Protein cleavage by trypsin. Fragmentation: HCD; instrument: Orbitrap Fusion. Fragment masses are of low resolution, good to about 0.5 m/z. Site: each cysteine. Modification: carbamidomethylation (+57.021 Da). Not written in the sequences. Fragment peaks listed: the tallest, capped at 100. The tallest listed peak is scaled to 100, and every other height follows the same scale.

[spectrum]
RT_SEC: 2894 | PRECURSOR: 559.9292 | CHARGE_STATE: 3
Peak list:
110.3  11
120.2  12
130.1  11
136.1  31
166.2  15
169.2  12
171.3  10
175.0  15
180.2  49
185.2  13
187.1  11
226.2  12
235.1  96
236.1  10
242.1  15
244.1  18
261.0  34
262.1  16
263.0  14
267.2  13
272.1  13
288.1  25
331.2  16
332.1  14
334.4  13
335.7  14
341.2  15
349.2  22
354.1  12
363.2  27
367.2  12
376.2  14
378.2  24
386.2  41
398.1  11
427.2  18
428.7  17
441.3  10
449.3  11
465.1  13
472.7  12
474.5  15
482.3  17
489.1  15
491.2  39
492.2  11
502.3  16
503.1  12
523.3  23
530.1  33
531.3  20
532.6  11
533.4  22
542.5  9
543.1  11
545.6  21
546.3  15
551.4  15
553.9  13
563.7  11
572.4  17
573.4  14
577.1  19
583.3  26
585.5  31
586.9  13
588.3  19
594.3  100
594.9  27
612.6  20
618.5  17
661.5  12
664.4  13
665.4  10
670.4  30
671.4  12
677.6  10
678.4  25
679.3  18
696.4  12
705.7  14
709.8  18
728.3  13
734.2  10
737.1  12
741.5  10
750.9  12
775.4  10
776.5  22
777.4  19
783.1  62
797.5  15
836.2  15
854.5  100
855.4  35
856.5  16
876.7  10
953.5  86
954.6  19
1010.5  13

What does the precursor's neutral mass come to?
Applying (m/z − 1.00728) × 3 yields 1676.766 Da.

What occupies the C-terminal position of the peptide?
Residue: arginine (R).

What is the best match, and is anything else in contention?
IM[Oxidation]DDPHVGTITFCR (confidence 0.99)

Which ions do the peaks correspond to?
120.2 = Imm-F; 175.0 = y1; 261.0 = b2; 363.2 = b6++; 376.2 = b3; 441.3 = b8++; 491.2 = b4; 492.2 = b4 13C; 583.3 = y4; 588.3 = b5; 594.3 = y10++; 696.4 = y5; 783.1 = y13++; 797.5 = y6; 854.5 = y7; 855.4 = y7 13C; 953.5 = y8; 954.6 = y8 13C

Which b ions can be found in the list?
b2, b3, b4, b5, b6 and b8.